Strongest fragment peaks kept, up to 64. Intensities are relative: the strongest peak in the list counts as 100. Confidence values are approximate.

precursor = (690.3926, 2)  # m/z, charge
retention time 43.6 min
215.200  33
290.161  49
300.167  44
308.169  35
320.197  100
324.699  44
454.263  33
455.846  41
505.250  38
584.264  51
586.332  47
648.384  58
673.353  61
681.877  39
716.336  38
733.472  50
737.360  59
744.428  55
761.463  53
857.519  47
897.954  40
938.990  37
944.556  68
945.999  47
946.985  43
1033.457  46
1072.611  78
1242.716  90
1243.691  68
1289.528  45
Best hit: HGLQSLGK[+72.0211]VAAAR (low)
Observed mass: 1378.771 Da
Assignments: 744.428 [y7] | 857.519 [y8] | 944.556 [y9] | 1072.611 [y10] | 1242.716 [y12] | 308.169 [b3] | 300.167 [y3-NH3] | 290.161 [b3-H2O] | 505.250 [b5-H2O] | 681.877 [precursor-NH3++]

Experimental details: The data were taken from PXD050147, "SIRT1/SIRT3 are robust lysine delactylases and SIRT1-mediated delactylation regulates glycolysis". organism=Homo sapiens. Sample details: strain: HepG2; material: cells; health: hepatoblastoma; genotype: SIRT1 knockout; extract: lysine lactylation peptide enrichment (pan anti-Kla). Enzyme: trypsin. Tandem mass spectra were obtained on Q Exactive HF by means of HCD fragmentation.